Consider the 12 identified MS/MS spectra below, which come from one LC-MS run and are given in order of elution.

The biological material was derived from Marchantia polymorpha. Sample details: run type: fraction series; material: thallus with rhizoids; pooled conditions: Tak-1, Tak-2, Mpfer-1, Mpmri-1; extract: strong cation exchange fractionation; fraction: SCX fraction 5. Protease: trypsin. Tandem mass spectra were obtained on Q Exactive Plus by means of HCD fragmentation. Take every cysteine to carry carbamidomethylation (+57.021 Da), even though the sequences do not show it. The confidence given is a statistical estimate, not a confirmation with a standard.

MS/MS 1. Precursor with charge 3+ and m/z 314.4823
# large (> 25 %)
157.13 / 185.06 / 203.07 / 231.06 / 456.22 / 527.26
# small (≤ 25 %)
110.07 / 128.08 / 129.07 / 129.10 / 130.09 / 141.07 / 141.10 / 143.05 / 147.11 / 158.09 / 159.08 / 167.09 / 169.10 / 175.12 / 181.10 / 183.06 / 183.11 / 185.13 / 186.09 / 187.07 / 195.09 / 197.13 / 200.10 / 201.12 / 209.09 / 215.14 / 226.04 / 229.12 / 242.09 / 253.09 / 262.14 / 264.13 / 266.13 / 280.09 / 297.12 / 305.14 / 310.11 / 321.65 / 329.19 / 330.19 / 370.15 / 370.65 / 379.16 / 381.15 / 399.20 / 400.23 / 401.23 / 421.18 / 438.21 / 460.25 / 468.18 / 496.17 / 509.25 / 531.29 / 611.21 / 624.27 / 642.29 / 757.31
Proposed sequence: AIDDAGHDK 99%
Chemical formula: C38H60N12O16
Protein: Metalloenzyme domain-containing protein (AXG93_1629s1050, A0A176WDI9)
Assignments:
147.11  y(1)
262.14  y(2)
399.20  y(3)
200.10  y(3)++
456.22  y(4)
527.26  y(5)
264.13  y(5)++
642.29  y(6)
321.65  y(6)++
757.31  y(7)
379.16  y(7)++
185.13  b(2)
129.10  y(1)-H2O
130.09  y(1)-NH3
438.21  y(4)-H2O
509.25  y(5)-H2O
624.27  y(6)-H2O
370.15  y(7)-H2O++
370.65  y(7)-NH3++
157.13  a(2)
129.07  internal AG
159.08  internal DA-CO
167.09  internal GH-CO
187.07  internal DA
195.09  internal GH
201.12  internal ID-CO
203.07  internal DD-CO
229.12  internal ID
231.06  internal DD
253.09  internal HD
266.13  internal AGH
310.11  internal GHD
381.15  internal DAGH
110.07  imm H

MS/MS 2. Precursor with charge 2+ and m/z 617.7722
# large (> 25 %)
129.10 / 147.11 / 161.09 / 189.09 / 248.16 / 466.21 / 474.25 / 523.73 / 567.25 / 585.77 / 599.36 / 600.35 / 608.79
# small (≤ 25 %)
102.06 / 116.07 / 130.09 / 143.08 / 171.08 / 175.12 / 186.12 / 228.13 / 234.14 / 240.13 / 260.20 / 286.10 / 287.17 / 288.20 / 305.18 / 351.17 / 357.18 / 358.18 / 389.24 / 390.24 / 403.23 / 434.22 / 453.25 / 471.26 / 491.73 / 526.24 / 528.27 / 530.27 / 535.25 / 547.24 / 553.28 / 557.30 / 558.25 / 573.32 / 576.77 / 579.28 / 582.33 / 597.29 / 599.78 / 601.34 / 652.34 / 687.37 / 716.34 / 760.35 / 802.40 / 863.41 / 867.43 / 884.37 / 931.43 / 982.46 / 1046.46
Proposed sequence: TSDGGTHLDGM(+15.99)K 99%
Chemical formula: C48H79N15O21S
Assignments:
147.11  y(1)
351.17  y(3)
579.28  y(5)
716.34  y(6)
931.43  y(9)
466.21  y(9)++
1046.46  y(10)
523.73  y(10)++
567.25  y(11)++
189.09  b(2)
884.37  b(9)
129.10  y(1)-H2O
130.09  y(1)-NH3
287.17  y(3)-CH4SO
652.34  y(6)-CH4SO
867.43  y(9)-CH4SO
434.22  y(9)-CH4SO++
982.46  y(10)-CH4SO
491.73  y(10)-CH4SO++
535.25  y(11)-CH4SO++
558.25  y(11)-H2O++
171.08  b(2)-H2O
286.10  b(3)-H2O
161.09  a(2)
585.77  precursor-CH4SO++

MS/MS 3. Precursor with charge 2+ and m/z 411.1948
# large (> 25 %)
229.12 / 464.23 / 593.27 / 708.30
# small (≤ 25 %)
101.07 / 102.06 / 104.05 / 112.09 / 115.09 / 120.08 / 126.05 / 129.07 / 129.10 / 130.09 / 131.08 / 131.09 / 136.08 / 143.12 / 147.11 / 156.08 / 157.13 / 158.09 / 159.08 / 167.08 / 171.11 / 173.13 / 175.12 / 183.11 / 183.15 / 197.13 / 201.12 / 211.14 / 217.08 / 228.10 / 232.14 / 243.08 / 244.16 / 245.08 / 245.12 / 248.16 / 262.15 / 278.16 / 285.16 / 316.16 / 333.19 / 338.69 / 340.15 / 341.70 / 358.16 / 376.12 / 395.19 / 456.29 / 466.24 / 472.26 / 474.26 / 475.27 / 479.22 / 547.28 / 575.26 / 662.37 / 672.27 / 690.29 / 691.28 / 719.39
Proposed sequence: IDEMASR 99%
Chemical formula: C32H56N10O13S
Protein: Uncharacterized protein (Mp_3g17240, A0AAF6B1R3)
Assignments:
175.12  y(1)
262.15  y(2)
333.19  y(3)
464.23  y(4)
593.27  y(5)
708.30  y(6)
229.12  b(2)
358.16  b(3)
158.09  y(1)-NH3
245.12  y(2)-NH3
316.16  y(3)-NH3
575.26  y(5)-H2O
690.29  y(6)-H2O
691.28  y(6)-NH3
340.15  b(3)-H2O
201.12  a(2)
131.08  internal AS-CO
159.08  internal AS
217.08  internal DE-CO
245.08  internal DE
376.12  internal DEM
102.06  imm E
104.05  imm M
112.09  imm R-NH3

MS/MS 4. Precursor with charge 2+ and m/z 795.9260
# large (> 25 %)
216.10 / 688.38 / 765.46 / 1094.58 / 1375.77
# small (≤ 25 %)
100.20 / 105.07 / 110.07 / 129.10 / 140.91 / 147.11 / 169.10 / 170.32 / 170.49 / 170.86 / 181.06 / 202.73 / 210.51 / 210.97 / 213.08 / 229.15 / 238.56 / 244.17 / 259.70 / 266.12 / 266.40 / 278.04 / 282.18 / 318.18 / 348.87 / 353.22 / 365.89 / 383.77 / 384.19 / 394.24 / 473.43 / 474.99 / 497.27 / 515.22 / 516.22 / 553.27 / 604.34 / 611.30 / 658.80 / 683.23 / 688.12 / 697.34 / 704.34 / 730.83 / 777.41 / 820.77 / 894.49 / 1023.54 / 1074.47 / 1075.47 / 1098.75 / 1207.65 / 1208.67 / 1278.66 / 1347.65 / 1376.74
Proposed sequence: SQPAIAEEPPAKQPK 99%
Chemical formula: C70H115N19O23
Protein: C3H1-type domain-containing protein (AXG93_1278s1110, A0A176WS34)
Assignments:
147.11  y(1)
244.17  y(2)
765.46  y(7)
894.49  y(8)
1023.54  y(9)
1094.58  y(10)
1207.65  y(11)
604.34  y(11)++
1375.77  y(13)
688.38  y(13)++
216.10  b(2)
384.19  b(4)
497.27  b(5)
697.34  b(7)
129.10  y(1)-H2O
169.10  internal PA
282.18  internal PAI
353.22  internal PAIA
394.24  internal PPAK
611.30  internal PAIAEE

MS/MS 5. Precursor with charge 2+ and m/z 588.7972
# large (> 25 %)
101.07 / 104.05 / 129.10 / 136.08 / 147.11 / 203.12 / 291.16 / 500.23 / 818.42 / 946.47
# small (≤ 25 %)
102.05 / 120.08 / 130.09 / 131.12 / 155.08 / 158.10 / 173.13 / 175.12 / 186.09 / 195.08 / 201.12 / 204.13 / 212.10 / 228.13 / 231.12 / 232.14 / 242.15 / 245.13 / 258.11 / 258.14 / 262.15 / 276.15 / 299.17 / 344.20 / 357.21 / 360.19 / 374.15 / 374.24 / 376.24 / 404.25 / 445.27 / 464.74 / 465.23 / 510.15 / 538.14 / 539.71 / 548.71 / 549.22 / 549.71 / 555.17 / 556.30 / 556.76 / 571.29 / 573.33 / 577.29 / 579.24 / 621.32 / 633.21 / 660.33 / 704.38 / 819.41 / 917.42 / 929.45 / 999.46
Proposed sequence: MVQNMQANIK 99%
Chemical formula: C48H85N15O15S2
Protein: Signal recognition particle 54 kDa protein (AXG93_461s1210, A0A176VDV4)
Assignments:
147.11  y(1)
374.24  y(3)
445.27  y(4)
573.33  y(5)
704.38  y(6)
818.42  y(7)
946.47  y(8)
231.12  b(2)
129.10  y(1)-H2O
130.09  y(1)-NH3
357.21  y(3)-NH3
556.30  y(5)-NH3
929.45  y(8)-NH3
465.23  y(8)-NH3++
203.12  a(2)
299.17  internal ANI
374.15  internal QNM
101.07  imm Q
104.05  imm M

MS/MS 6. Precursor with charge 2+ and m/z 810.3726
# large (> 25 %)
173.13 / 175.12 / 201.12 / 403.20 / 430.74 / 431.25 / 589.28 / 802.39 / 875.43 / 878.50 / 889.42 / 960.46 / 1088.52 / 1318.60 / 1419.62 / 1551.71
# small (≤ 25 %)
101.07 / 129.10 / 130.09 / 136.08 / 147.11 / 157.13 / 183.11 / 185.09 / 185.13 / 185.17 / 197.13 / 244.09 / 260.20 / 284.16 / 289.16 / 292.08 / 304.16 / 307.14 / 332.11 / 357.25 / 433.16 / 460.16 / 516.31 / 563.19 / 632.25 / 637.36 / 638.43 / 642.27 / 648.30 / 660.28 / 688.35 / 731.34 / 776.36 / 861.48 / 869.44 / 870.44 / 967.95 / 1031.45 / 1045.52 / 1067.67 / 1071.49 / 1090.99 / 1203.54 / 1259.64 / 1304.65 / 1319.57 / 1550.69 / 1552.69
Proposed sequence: VTTDDQASNVWNNR 99%
Chemical formula: C66H102N22O26
Protein: protein-serine/threonine phosphatase (AXG93_2886s1260, A0A176WPF6)
Assignments:
175.12  y(1)
289.16  y(2)
403.20  y(3)
589.28  y(4)
688.35  y(5)
802.39  y(6)
889.42  y(7)
960.46  y(8)
1088.52  y(9)
1203.54  y(10)
1419.62  y(12)
201.12  b(2)
660.28  b(6)
1031.45  b(10)
1071.49  y(9)-NH3
183.11  b(2)-H2O
284.16  b(3)-H2O
642.27  b(6)-H2O
173.13  a(2)
244.09  internal DQ
332.11  internal TDD
433.16  internal TTDD
460.16  internal TDDQ
101.07  imm Q

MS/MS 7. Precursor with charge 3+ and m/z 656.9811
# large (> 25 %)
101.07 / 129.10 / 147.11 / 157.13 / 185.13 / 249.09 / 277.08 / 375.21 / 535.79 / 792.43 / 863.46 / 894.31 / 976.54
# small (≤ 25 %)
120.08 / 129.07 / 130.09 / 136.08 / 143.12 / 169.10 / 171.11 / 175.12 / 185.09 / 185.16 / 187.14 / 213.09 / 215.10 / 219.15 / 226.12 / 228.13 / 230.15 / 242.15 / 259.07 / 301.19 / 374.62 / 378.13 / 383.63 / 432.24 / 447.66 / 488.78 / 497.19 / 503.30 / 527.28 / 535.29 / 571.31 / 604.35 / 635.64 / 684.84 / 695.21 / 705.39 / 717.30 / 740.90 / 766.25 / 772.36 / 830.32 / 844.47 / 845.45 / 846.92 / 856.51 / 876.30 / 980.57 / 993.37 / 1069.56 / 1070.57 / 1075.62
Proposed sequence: M(+15.99)ETDDSAQVIASTTKPMK 99%
Chemical formula: C80H137N21O32S2
Protein: DRBM domain-containing protein (AXG93_3756s1210, A0A176VI63)
Assignments:
147.11  y(1)
375.21  y(3)
503.30  y(4)
604.35  y(5)
705.39  y(6)
792.43  y(7)
863.46  y(8)
432.24  y(8)++
976.54  y(9)
488.78  y(9)++
1075.62  y(10)
846.92  y(16)++
277.08  b(2)
378.13  b(3)
695.21  b(6)
766.25  b(7)
894.31  b(8)
993.37  b(9)
129.10  y(1)-H2O
130.09  y(1)-NH3
845.45  y(8)-H2O
213.09  b(2)-CH4SO
259.07  b(2)-H2O
830.32  b(8)-CH4SO
876.30  b(8)-H2O
249.09  a(2)
635.64  precursor-CH4SO+++
157.13  internal IA-CO
185.13  internal IA
228.13  internal QV
230.15  internal TK
101.07  imm Q

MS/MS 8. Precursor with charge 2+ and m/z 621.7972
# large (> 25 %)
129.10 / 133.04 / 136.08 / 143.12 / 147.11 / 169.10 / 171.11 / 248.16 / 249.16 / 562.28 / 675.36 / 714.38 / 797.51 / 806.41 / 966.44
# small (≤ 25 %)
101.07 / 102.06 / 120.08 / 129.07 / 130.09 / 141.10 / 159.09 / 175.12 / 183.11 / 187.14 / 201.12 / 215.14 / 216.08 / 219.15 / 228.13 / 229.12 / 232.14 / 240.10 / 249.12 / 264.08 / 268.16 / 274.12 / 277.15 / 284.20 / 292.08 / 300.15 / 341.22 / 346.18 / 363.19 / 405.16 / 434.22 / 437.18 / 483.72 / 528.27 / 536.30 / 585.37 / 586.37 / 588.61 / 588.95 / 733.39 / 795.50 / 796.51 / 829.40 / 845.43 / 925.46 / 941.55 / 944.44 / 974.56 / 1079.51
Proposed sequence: YLCMLGAADTK 99%
Chemical formula: C53H87N13O17S2
Protein: Uncharacterized protein (AXG93_1881s1240, A0A176W5B2)
Assignments:
147.11  y(1)
248.16  y(2)
363.19  y(3)
434.22  y(4)
562.28  y(6)
675.36  y(7)
806.41  y(8)
966.44  y(9)
483.72  y(9)++
1079.51  y(10)
277.15  b(2)
437.18  b(3)
129.10  y(1)-H2O
130.09  y(1)-NH3
249.16  a(2)
101.07  internal GA-CO
129.07  internal GA
143.12  internal LG-CO
171.11  internal LG
264.08  internal CM-CO
274.12  internal LC
292.08  internal CM
405.16  internal LCM
133.04  imm C(cam)
136.08  imm Y

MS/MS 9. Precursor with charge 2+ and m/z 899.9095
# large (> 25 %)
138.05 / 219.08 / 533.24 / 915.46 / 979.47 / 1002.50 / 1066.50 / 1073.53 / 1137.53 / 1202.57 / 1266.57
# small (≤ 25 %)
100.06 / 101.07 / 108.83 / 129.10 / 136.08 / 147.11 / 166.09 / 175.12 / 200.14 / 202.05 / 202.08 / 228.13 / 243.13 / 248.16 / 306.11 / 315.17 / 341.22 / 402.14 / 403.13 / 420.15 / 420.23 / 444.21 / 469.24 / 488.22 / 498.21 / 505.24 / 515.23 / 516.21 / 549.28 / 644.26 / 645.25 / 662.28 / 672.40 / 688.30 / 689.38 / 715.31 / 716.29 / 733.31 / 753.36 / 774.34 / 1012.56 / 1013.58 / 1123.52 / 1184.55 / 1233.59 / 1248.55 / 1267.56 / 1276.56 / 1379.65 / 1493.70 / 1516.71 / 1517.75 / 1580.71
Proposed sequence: AM(+15.99)SNIEASPEGFNM(+15.99)LR 99%
Chemical formula: C74H119N21O27S2
Assignments:
175.12  y(1)
549.28  y(4)
753.36  y(6)
979.47  y(8)
1066.50  y(9)
1137.53  y(10)
1266.57  y(11)
1379.65  y(12)
1493.70  y(13)
219.08  b(2)
306.11  b(3)
420.15  b(4)
533.24  b(5)
662.28  b(6)
733.31  b(7)
915.46  y(8)-CH4SO
1073.53  y(10)-CH4SO
1202.57  y(11)-CH4SO
1248.55  y(11)-H2O
402.14  b(4)-H2O
403.13  b(4)-NH3
469.24  b(5)-CH4SO
516.21  b(5)-NH3
644.26  b(6)-H2O
645.25  b(6)-NH3
716.29  b(7)-NH3
505.24  a(5)
200.14  internal NI-CO
202.08  internal SN
228.13  internal NI
243.13  internal IE
315.17  internal SNI
444.21  internal SNIE

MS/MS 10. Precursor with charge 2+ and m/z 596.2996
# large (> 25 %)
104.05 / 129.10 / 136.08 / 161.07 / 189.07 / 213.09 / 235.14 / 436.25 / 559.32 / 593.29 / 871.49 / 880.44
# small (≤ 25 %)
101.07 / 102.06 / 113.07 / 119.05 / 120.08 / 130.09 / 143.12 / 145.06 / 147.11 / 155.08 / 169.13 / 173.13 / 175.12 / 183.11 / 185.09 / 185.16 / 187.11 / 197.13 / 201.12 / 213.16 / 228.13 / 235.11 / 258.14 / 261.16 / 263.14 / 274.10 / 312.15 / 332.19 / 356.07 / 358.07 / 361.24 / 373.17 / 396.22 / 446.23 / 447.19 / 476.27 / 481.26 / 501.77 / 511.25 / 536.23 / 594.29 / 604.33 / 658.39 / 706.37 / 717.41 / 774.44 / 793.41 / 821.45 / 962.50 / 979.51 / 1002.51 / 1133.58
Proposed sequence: DPVSSLPSFDK 98%
Chemical formula: C53H82N12O19
Assignments:
147.11  y(1)
593.29  y(5)
706.37  y(6)
793.41  y(7)
880.44  y(8)
979.51  y(9)
213.09  b(2)
312.15  b(3)
129.10  y(1)-H2O
130.09  y(1)-NH3
185.09  a(2)
447.19  internal PSFD
120.08  imm F
Apparently also in the isolation window: VYSGEVTAGTYVLNANK (3+), giving y(2) 261.16, b(2) 263.14, y(3) 332.19, y(4) 446.23, b(5) 536.23, y(5) 559.32, y(6) 658.39, y(7) 821.45

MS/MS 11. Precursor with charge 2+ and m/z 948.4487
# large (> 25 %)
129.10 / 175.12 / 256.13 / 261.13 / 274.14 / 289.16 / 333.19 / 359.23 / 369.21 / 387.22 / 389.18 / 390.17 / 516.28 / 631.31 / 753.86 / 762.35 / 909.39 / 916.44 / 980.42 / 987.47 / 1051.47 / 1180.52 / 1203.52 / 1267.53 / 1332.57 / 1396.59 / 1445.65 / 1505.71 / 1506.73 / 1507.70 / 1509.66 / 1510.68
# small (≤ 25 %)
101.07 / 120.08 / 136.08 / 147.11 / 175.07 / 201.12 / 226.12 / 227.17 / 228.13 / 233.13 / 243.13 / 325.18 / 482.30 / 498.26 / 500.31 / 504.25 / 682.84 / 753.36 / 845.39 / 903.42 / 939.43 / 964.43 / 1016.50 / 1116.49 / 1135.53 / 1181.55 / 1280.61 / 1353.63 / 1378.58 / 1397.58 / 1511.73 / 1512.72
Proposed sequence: SSVILESEAAM(+15.99)MDQVNR 95%
Chemical formula: C76H130N22O30S2
Assignments:
175.12  y(1)
289.16  y(2)
516.28  y(4)
631.31  y(5)
762.35  y(6)
909.39  y(7)
980.42  y(8)
1051.47  y(9)
1180.52  y(10)
1267.53  y(11)
1396.59  y(12)
1509.66  y(13)
175.07  b(2)
274.14  b(3)
387.22  b(4)
500.31  b(5)
845.39  y(7)-CH4SO
987.47  y(9)-CH4SO
1378.58  y(12)-H2O
256.13  b(3)-H2O
369.21  b(4)-H2O
482.30  b(5)-H2O
359.23  a(4)
916.44  precursor-CH4SO++
939.43  precursor-H2O++
227.17  internal IL
228.13  internal QV
243.13  internal LE
101.07  imm Q

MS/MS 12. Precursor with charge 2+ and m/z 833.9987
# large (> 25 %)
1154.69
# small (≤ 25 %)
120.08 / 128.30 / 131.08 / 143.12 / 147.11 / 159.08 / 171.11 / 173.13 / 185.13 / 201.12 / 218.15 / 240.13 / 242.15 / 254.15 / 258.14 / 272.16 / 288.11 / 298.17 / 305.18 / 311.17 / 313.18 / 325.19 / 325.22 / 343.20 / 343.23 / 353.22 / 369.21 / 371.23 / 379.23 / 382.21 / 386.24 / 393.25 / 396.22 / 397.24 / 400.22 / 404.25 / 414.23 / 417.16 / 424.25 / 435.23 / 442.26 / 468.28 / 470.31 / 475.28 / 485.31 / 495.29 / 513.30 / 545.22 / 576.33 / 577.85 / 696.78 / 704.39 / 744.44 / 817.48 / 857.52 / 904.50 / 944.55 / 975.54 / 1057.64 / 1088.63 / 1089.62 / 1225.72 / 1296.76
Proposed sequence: VASLAAPLSIPLVYPR 99%
Chemical formula: C79H131N19O20
Assignments:
435.23  y(3)
744.44  y(6)
857.52  y(7)
944.55  y(8)
1057.64  y(9)
1154.69  y(10)
577.85  y(10)++
1225.72  y(11)
1296.76  y(12)
171.11  b(2)
258.14  b(3)
371.23  b(4)
442.26  b(5)
513.30  b(6)
240.13  b(3)-H2O
353.22  b(4)-H2O
424.25  b(5)-H2O
495.29  b(6)-H2O
143.12  a(2)
343.23  a(4)
485.31  a(6)
173.13  internal SL-CO
185.13  internal LA
201.12  internal SL
254.15  internal ASL-H2O
272.16  internal ASL
298.17  internal PLS
343.20  internal ASLA
369.21  internal APLS
Apparently also in the isolation window: SAEEQSEADSFGTALASLQTAVSAK (3+), giving y(1) 147.11, b(2) 159.08, y(2) 218.15, y(3) 305.18, y(4) 404.25, b(4) 417.16, y(5) 475.28, b(5) 545.22, y(6) 576.33, y(7) 704.39, y(8) 817.48, y(9) 904.50, y(10) 975.54, y(11) 1088.63